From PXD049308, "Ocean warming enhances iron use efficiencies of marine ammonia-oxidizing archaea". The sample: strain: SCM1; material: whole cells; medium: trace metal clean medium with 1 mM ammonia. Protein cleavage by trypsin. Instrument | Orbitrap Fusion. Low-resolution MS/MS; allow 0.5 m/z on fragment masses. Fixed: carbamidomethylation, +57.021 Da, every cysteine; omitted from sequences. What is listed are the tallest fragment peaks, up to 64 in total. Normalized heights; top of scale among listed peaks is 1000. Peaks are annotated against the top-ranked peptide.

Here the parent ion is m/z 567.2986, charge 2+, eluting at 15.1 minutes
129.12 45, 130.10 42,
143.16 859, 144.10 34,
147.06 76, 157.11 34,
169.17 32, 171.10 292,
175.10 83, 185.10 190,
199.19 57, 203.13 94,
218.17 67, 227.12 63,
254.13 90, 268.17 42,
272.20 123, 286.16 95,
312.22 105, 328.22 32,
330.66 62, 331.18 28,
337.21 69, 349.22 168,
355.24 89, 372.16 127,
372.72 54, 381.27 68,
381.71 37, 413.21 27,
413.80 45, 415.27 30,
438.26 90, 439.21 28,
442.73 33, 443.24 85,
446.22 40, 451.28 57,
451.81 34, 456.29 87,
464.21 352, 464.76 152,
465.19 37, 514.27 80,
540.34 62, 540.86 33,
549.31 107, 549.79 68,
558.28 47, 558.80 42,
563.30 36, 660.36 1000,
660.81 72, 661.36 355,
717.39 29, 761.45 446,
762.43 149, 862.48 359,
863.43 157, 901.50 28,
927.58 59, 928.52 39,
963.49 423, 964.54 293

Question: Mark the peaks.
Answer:
| m/z | ion |
|---|---|
| 147.06 | y1 |
| 218.17 | y2 |
| 349.22 | y3 |
| 464.21 | y4 |
| 563.30 | y5 |
| 660.36 | y6 |
| 330.66 | y6++ |
| 761.45 | y7 |
| 381.27 | y7++ |
| 862.48 | y8 |
| 963.49 | y9 |
| 171.10 | b2 |
| 272.20 | b3 |
| 129.12 | y1-H2O |
| 254.13 | b3-H2O |
| 355.24 | b4-H2O |
| 456.29 | b5-H2O |
| 143.16 | a2 |
| 558.28 | precursor-H2O++ |
| 762.43 | y7 M+1 |
| 863.43 | y8 M+1 |
| 964.54 | y9 M+1 |

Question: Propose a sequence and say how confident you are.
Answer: GITTTPVDMAK (99%)

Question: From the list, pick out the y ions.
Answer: y1, y2, y3, y4, y5, y6, y7, y8 and y9.

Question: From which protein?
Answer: A-type ATP synthase subunit A (atpA, A9A2R0), residues 106 to 116.

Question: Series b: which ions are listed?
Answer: b2 and b3.

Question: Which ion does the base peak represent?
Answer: m/z 660.36 is identified as y6, representing the last 6 residues (PVDMAK), charge 1+.